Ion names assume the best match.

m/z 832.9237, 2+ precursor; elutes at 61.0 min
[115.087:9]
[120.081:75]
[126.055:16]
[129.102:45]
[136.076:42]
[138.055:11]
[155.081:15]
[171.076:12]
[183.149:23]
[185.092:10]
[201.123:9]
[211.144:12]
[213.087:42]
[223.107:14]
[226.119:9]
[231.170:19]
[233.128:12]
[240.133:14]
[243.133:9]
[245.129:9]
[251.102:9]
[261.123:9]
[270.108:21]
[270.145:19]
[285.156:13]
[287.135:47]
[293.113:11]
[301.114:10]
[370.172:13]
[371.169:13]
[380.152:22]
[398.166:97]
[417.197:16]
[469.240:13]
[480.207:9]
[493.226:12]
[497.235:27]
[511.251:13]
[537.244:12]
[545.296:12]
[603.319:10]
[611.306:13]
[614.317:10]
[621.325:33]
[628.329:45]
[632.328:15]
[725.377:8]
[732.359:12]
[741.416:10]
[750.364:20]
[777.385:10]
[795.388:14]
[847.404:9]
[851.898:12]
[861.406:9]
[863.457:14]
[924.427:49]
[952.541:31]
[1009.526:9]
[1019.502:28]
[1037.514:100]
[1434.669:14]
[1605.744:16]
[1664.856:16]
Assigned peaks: 231.17 [y2 +VI]; 628.33 [y6]; 741.42 [y7 +L]; 417.20 [b4]; 545.30 [b5 +K]; 632.33 [b6 +S]; 795.39 [b7 +Y]; 924.43 [b8 +E]; 1037.51 [b9 +L]; 1434.67 [b13]; 611.31 [y6-NH3]; 270.15 [b3-H2O]; 614.32 [b6-H2O]; 777.39 [b7-H2O]; 1019.50 [b9-H2O]; 1009.53 [a9]; 270.11 [internal PDG]; 285.16 [internal GQV]; 301.11 [internal DGQ]; 398.17 [internal PDGQ]; 493.23 [internal SYEL]; 497.24 [internal PDGQV]; 136.08 [imm. Y]
Likeliest peptide: SSLEKSYELPDGQVI
Match probability: 0.99
PTMs: none
Elemental formula: C73H117N17O27
Theoretical neutral mass: 1663.8305 Da
Error: +1.4 ppm
Explained intensity: 46%
Neutral mass: 1663.833 Da

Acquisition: Taxonomy: Homo sapiens. Sample details: material: tooth enamel (archaeological remains). The workflow contained no protease digestion step. Recorded on Q Exactive.